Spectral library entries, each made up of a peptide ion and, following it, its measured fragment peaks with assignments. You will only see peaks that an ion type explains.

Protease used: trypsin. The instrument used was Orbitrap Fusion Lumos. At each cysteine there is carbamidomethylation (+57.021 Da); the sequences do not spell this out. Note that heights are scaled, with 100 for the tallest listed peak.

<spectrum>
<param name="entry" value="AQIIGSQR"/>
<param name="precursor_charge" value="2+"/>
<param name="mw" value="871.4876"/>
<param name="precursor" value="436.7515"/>
<mz>101.071 112.087 158.092 172.108 175.119 183.076 199.180 200.103 216.097 227.174 273.116 286.151 296.159 303.177 313.187 373.181 390.210 429.219 430.203 447.230 542.303 543.289 560.314 655.388 656.370 673.398 783.445 784.430</mz>
<int>2 1 2 3 15 33 8 79 2 2 1 4 2 2 11 2 6 2 7 58 1 6 87 2 4 100 7 15</int>
<annotation>"imm. Q" "imm. R-NH3" "y1-NH3" "a2" "y1" "b2-NH3" "internal-II-CO" "b2" "internal-SQ" "internal-II" "internal-GSQ" "y2-NH3" "b3-NH3" "y2" "b3" "y3-NH3" "y3" "y4-H2O" "y4-NH3" "y4" "y5-H2O" "y5-NH3" "y5" "y6-H2O" "y6-NH3" "y6" "y7-H2O" "y7-NH3"</annotation>
</spectrum>
Confidence: 99%

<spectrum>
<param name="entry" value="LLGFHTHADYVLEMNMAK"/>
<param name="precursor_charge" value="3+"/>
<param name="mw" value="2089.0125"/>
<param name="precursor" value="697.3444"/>
<mz>110.071 120.081 129.103 136.075 147.112 199.180 200.139 218.150 227.175 349.190 463.232 578.286 594.273 627.817 723.312 836.400 935.465 992.494 1127.562 1155.560</mz>
<int>26 21 28 41 30 100 40 26 29 19 22 26 42 22 37 71 15 91 29 20</int>
<annotation>"imm. H" "imm. F" "y1-H2O" "imm. Y" "y1" "a2" "y2-H2O" "y2" "b2" "y3" "y4" "b10++" "y5" "b11++" "y6" "y7" "y8" "b9" "a10" "b10"</annotation>
</spectrum>
Confidence: 99%

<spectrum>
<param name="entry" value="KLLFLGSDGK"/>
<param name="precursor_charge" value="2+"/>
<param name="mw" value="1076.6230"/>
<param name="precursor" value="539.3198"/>
<mz>101.107 120.081 129.102 130.086 147.113 186.123 204.134 224.175 225.160 242.185 258.144 319.159 327.275 337.258 355.270 374.243 406.190 445.206 463.214 576.298 723.365 818.443 836.450 874.495 949.535</mz>
<int>6 49 100 7 16 5 34 6 6 12 17 8 6 7 8 7 8 10 41 39 60 9 93 14 47</int>
<annotation>"a1" "imm. F" "y1-H2O" "y1-NH3" "y1" "y2-H2O" "y2" "b2-H2O" "b2-NH3" "b2" "internal-LGS" "y3" "a3" "b3-H2O" "b3" "internal-LLF" "y4" "y5-H2O" "y5" "y6" "y7" "y8-H2O" "y8" "b8" "y9"</annotation>
</spectrum>
Confidence: 99%

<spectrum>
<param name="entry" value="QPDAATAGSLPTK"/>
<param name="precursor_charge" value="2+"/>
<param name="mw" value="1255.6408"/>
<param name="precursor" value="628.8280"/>
<mz>129.102 130.086 147.113 159.076 171.113 173.092 181.097 187.071 199.107 208.108 209.092 226.119 230.150 248.160 258.145 323.136 324.118 327.202 341.146 345.212 395.155 458.298 465.210 545.328 566.260 567.240 602.350 637.289 673.386 756.424 774.434 781.347 827.458 845.472 894.429 916.512 1013.518 1031.538 1092.527 1128.597</mz>
<int>9 6 20 2 5 3 5 3 7 11 20 2 3 12 3 3 61 10 5 100 42 9 3 3 2 8 24 3 25 3 47 27 8 24 35 5 3 12 4 2</int>
<annotation>"y1-H2O" "y1-NH3" "y1" "internal-DA-CO" "internal-PT-CO" "internal-AT" "internal-PT-H2O" "internal-DA" "internal-PT" "b2-H2O" "b2-NH3" "b2" "y2-H2O" "y2" "internal-GSL" "b3-H2O" "b3-NH3" "y3-H2O" "b3" "y3" "b4-NH3" "y4" "b5-H2O" "y5" "b6-H2O" "b6-NH3" "y6" "b7-H2O" "y7" "y8-H2O" "y8" "b9-H2O" "y9-H2O" "y9" "b10-H2O" "y10" "y11-H2O" "y11" "b12-H2O" "y12"</annotation>
</spectrum>
Confidence: 99%